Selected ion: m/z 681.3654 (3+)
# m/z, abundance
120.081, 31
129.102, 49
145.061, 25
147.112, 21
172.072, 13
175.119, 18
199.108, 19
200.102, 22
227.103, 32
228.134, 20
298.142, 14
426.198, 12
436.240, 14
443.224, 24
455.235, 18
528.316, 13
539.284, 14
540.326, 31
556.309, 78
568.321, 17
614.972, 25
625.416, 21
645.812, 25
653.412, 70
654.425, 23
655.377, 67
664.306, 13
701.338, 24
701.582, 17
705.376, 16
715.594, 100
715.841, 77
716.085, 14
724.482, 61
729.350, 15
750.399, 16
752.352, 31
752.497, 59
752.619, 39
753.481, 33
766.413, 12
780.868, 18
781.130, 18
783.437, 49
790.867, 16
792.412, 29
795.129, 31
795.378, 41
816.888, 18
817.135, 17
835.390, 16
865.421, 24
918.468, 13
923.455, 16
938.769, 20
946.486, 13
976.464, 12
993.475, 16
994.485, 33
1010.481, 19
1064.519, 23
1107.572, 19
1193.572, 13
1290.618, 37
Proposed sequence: RLGAAALVPEAQDSQVTSTK
Probability: 99%
Mods: none
Chemical formula: C86H148N26O31
Intensity explained: 21%
Cleavages seen: 10 of 19
Taxon: Homo sapiens
Observed mass: 2041.074 Da
Explained peaks: 129.102 = y1-H2O, 147.112 = y1, 436.240 = y4, 540.326 = b6, 625.416 = a7, 645.812 = y12++, 653.412 = b7, 750.399 = y7, 865.421 = y8, 976.464 = y9-NH3, 993.475 = y9, 1064.519 = y10, 1193.572 = y11, 1290.618 = y12
Likely interfering peptide: KENALVQMADGNQAQLAM(+15.99)SHLNGHK/4 at m/z 681.09, with 443.224 = b4, 455.235 = y4, 556.309 = b5, 568.321 = y5, 655.377 = b6, 705.376 = y6, 783.437 = b7, 792.412 = y7, 1010.481 = y9

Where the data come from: The biological source of the sample is Homo sapiens. Sample details: strain: HEK-293T; material: nuclear extract; extract: mNeonGreen-Trap immunoprecipitation. Proteins were subjected to digestion with trypsin. Instrument and fragmentation method: Orbitrap Exploris 480, HCD.